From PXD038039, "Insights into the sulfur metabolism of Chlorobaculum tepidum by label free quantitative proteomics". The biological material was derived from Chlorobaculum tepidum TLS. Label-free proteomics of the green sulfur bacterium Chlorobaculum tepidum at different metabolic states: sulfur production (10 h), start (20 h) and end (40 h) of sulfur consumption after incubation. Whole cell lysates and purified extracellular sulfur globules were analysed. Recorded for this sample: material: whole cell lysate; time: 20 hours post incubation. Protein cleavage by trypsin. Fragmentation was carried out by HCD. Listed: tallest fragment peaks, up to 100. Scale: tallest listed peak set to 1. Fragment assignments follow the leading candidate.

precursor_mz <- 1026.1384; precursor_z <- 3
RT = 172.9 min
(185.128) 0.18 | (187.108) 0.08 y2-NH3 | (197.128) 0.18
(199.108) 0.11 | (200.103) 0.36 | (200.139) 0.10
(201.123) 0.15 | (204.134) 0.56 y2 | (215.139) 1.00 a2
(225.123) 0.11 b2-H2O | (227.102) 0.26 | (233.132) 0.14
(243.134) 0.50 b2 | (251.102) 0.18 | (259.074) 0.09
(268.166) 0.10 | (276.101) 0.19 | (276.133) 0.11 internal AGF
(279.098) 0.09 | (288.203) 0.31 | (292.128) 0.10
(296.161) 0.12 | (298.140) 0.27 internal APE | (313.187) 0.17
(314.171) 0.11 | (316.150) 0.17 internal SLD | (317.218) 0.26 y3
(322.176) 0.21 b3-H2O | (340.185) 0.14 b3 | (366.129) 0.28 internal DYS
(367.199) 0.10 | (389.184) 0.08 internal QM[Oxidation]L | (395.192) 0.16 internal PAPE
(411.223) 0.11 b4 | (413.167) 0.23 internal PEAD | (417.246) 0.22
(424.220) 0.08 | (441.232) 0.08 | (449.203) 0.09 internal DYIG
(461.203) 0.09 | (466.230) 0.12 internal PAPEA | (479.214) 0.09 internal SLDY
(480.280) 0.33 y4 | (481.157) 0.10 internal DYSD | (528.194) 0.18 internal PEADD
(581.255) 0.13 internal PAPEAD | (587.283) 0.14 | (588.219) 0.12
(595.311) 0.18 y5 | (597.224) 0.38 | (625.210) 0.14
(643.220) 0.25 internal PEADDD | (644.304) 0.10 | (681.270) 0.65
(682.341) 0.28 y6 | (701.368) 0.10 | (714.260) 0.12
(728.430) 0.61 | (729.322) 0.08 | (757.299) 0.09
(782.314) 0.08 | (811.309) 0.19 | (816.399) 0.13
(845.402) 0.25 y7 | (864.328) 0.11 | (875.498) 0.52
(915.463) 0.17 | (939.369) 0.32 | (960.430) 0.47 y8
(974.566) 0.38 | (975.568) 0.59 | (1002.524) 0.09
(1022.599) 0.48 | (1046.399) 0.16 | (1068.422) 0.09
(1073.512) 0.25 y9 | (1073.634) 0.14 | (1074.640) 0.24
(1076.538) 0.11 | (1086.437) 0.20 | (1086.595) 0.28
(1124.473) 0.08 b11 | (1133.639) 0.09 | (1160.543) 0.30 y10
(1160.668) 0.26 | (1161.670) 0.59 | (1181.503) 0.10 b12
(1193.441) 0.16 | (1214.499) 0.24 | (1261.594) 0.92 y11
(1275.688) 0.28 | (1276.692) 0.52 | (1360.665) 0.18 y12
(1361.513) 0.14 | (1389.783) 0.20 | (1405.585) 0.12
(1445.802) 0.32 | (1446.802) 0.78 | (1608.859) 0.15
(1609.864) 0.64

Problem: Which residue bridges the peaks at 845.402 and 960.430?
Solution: The difference is 115.028, which corresponds to aspartate (D), residue mass 115.027.

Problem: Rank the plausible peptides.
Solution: EIPAPEADDDAGFQM[Oxidation]LVTSLDYSDYIGK, 99%

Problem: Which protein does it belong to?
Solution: Large ribosomal subunit assembly factor BipA (typA, Q8KCJ5), residues 195 to 222.

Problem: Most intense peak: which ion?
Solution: The peak at m/z 215.139 is assigned to a2, which represents the first 2 residues (EI), charge 1+, minus CO.

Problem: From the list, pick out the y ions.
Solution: y2, y3, y4, y5, y6, y7, y8, y9, y10, y11 and y12.